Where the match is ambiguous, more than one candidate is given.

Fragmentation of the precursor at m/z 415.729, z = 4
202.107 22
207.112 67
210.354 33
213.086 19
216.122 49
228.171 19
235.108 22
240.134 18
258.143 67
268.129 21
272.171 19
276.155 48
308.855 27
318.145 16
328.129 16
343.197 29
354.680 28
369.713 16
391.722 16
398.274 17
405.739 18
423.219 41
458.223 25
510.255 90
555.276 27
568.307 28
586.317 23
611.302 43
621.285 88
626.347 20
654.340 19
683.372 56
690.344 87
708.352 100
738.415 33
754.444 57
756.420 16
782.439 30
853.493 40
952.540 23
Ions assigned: 276.155 [y2 +EK], 423.219 [y3 +F], 510.255 [y4 +S], 611.302 [y5 +T], 708.352 [y6 +P], 354.680 [y6^2], 398.274 [b4], 756.420 [b7 +DKD], 952.540 [b9 +PV], 258.143 [y2-H2O], 690.344 [y6-H2O], 738.415 [b7-H2O], 369.713 [b7-H2O^2], 207.112 [internal SF-CO], 213.086 [internal DP], 228.171 [internal VK], 235.108 [internal SF], 343.197 [internal KVD], 458.223 [internal VDKD]
Assignment: AVKVDKDPVPTSFEK
Reliability: almost certain, 99%
Not ruled out: -
PTMs: none
Theoretical neutral mass: 1658.8879 Da
Explained intensity: 55%
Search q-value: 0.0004
Protein match: Photosystem I P700 chlorophyll a apoprotein A1 (psaA, P17154)
Location: 2-16

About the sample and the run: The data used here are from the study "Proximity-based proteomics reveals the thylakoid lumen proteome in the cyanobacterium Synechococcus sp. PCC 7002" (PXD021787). The study covers Synechococcus sp. and Picosynechococcus sp. PCC 7002. APEX2 proximity labelling was used to map the thylakoid lumen proteome of the cyanobacterium Synechococcus sp. PCC 7002. Biotinylated proteins from cells expressing lumen-targeted PsbU-APEX2 were compared with those from cells expressing cytoplasmic GFP-APEX2 (two independent samples each) by label-free proteomics. Recorded for this sample: strain: PCC 7002; material: cells; medium: A+ medium, 37 °C, continuous light; treatment: biotin-phenol 2.5 mM 30 min then H2O2 10 mM 1 min (APEX2 labelling); extract: streptavidin enrichment of biotinylated proteins, on-bead trypsin digest. Digestion enzyme: trypsin. The mass spectrometer was Q Exactive HF-X. These are deconvoluted peaks, so an ion of higher charge, the precursor included, can appear at its 1+ m/z.